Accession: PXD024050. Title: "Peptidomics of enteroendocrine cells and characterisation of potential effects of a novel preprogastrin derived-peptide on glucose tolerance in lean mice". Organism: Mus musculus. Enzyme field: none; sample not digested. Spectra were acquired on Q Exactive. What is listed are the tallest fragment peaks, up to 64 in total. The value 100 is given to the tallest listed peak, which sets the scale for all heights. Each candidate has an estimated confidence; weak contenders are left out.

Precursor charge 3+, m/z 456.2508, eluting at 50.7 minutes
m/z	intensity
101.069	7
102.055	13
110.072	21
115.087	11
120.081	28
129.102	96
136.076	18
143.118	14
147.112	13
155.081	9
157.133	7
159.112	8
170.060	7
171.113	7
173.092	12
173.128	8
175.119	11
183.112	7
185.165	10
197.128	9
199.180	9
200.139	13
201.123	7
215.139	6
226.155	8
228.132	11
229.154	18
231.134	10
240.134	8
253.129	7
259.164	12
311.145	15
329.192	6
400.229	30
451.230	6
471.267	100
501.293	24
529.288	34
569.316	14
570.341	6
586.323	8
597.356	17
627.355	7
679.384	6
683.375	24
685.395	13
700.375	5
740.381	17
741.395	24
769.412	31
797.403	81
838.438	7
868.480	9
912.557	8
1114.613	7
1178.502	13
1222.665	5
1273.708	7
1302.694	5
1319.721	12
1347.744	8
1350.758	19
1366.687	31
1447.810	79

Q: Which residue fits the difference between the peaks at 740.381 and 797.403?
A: With a residue mass of 57.021, glycine (G) matches the gap of 57.022.

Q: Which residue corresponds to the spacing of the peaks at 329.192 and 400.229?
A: The two peaks differ by 71.037; this matches alanine (A), residue mass 71.037.

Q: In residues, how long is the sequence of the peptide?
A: Residues: 15.

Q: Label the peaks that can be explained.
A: 101.069 = a(2) | 120.081 = imm. F | 155.081 = y(2)-H2O | 173.092 = y(2) | 228.132 = int GVA | 329.192 = y(3) | 400.229 = y(4) | 471.267 = y(5) | 501.293 = a(5) | 529.288 = b(5) | 570.341 = y(6) | 627.355 = y(7) | 740.381 = b(8) | 741.395 = y(9) | 769.412 = a(9) | 797.403 = b(9)

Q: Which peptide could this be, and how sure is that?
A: GARPFPGGGVAARPG (firm)

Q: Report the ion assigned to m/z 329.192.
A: The identity of the m/z 329.192 peak is y(3): the last 3 residues (RPG), charge 1+.

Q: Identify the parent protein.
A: Elastin (Eln, P54320), residues 797 to 811 (other genes whose proteins hold it: 1).

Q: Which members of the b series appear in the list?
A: b5, b8 and b9.